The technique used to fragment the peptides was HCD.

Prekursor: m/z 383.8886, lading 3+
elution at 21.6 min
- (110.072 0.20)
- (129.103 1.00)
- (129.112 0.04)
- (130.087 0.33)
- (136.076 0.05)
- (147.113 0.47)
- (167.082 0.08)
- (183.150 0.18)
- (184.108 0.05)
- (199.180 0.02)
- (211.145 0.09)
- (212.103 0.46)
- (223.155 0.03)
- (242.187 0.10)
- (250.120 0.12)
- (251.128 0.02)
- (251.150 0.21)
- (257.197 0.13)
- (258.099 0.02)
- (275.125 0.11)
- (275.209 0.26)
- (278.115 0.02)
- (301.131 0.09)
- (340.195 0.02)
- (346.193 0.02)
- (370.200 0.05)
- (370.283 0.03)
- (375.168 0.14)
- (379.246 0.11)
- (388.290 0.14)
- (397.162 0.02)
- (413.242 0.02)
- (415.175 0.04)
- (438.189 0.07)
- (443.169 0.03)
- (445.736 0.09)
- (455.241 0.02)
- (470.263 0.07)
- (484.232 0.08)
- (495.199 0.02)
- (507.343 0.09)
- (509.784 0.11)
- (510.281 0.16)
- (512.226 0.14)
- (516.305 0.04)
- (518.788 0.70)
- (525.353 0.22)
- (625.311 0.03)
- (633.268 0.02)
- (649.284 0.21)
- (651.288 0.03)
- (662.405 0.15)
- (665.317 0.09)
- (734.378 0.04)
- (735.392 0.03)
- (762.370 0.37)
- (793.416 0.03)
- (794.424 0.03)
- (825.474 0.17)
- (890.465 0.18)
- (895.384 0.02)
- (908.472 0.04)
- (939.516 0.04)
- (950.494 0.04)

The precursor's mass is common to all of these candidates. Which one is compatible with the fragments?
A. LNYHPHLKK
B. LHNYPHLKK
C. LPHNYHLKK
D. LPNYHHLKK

Candidate D: LPNYHHLKK.

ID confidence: confident, 99%
Marked peaks:
mz,ion
110.072,Imm-H
129.103,y(1)-H2O
130.087,y(1)-NH3
136.076,Imm-Y
147.113,y(1)
183.150,a(2)
184.108,int PN-CO
211.145,b(2)
212.103,int PN
223.155,int HL-CO
242.187,int LK
250.120,int NY-CO
251.150,int HL
257.197,y(2)-H2O
275.125,int HH
275.209,y(2)
278.115,int NY
301.131,int YH
346.193,y(8)+++
370.283,y(3)-H2O
375.168,int PNY
379.246,int HLK
388.290,y(3)
413.242,y(6)++
415.175,int NYH
438.189,int YHH
470.263,y(7)++
507.343,y(4)-H2O
510.281,y(8)-NH3++
512.226,int PNYH
516.305,int HHLK
518.788,y(8)++
525.353,y(4)
625.311,b(5)
649.284,int PNYHH
662.405,y(5)
734.378,a(6)
762.370,b(6)
825.474,y(6)
939.516,y(7)